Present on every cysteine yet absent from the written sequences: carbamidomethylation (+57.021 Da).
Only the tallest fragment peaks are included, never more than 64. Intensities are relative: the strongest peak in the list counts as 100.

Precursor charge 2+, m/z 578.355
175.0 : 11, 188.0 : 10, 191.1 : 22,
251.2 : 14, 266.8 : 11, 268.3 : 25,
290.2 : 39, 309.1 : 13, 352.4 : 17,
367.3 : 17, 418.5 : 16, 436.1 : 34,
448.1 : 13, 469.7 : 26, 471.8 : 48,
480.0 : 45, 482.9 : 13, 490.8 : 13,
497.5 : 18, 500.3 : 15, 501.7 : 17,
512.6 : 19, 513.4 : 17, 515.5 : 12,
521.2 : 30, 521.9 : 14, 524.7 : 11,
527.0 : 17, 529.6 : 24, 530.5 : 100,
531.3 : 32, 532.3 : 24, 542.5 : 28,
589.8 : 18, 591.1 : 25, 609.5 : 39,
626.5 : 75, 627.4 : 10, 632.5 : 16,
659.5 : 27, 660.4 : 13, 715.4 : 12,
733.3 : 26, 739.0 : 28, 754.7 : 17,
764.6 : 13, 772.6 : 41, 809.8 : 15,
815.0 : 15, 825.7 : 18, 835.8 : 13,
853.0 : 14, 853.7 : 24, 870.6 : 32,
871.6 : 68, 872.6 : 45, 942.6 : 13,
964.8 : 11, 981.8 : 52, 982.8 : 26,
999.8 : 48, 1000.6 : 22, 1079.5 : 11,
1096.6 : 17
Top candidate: RKVIEQVQR, probability 99%
Mods: none
Bonds covered: 8 of 8
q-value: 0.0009
Source protein: Fibrinogen alpha chain (FGA, P02672)
Measured neutral mass: 1154.695 Da
Residues the ladder does not order: none
Peak identities: 268.3: b2-17; 497.5: b4; 530.5: y4; 609.5: b5-17; 626.5: b5; 627.4: b5 M+1; 659.5: y5; 660.4: y5 M+1; 754.7: b6; 772.6: y6; 825.7: a7; 853.7: b7; 871.6: y7; 872.6: y7 M+1; 981.8: b8; 999.8: y8; 1000.6: y8 M+1

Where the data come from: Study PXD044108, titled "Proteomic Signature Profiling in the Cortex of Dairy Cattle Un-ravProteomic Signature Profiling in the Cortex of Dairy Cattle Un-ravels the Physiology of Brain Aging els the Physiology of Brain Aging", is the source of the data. Origin (species): Bos taurus. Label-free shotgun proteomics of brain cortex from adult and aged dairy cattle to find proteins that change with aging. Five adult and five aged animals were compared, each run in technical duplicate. Conditions of this sample: material: brain cortex; health: healthy; treatment: aged (16-24 years). The sample was digested using trypsin. Fragmentation by CID; spectra measured on LTQ Orbitrap. Fragments were measured at unit resolution, so match them within 0.5 m/z.